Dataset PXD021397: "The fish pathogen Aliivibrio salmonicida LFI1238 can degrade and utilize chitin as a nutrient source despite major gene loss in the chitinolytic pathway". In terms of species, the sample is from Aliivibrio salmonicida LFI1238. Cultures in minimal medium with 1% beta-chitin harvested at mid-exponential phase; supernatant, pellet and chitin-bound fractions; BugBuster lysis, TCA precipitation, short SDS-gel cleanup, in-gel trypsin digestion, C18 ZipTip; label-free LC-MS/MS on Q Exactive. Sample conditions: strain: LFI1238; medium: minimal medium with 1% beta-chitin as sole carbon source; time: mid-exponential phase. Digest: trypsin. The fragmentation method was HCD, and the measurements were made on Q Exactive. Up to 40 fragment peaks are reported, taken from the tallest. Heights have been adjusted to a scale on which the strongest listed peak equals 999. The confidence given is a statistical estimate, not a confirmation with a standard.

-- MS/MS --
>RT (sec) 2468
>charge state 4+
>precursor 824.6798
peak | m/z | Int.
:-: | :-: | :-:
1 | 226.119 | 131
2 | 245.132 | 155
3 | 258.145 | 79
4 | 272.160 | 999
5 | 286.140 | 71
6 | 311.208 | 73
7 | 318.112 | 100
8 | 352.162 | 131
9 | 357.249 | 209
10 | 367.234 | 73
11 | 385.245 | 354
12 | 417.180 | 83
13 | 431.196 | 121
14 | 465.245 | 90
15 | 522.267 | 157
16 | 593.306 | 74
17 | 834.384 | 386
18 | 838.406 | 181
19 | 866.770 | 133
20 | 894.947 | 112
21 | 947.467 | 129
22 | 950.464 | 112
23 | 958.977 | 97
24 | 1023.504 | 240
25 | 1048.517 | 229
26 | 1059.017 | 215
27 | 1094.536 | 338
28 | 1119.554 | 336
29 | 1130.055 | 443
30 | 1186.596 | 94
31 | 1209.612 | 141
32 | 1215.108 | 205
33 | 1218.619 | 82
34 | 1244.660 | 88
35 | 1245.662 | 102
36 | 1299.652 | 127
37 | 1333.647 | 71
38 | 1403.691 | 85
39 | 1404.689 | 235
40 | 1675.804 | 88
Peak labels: 226.12 is internal GPA, 258.15 is y2-H2O, 272.16 is b3, 357.25 is a4, 367.23 is b4-H2O, 385.25 is b4, 838.41 is y15^2+, 894.95 is y16^2+, 950.46 is y17-NH3^2+, 958.98 is y17^2+, 1023.50 is y8, 1059.02 is y19^2+, 1094.54 is y20^2+, 1130.06 is y21^2+, 1186.60 is y22^2+, 1209.61 is y10, 1215.11 is y23^2+, 1403.69 is y12, 1675.80 is y15
Suggested sequence: TVAIIGSGPAGLAAAEQINSAGHSVTVFERDEK
Certainty: 0.90
Could also be: -
Modifications: none
Share of listed intensity explained: 59%
Bond coverage: 13 of 32
Species: Aliivibrio salmonicida
Neutral mass: 3294.690 Da
Order taken from the database: T1-A3, I5-A10, A15-E16, N19-A21, G22-H23, S24-V25, T26-K33
Another precursor seems to contribute: IMADVATLGSELDDAK, 2+, precursor 824.91. Ions: 245.13 is b2, 431.20 is b4, 834.38 is y8, 947.47 is y9, 1048.52 is y10, 1119.55 is y11, 1218.62 is y12, 1333.65 is y13, 1404.69 is y14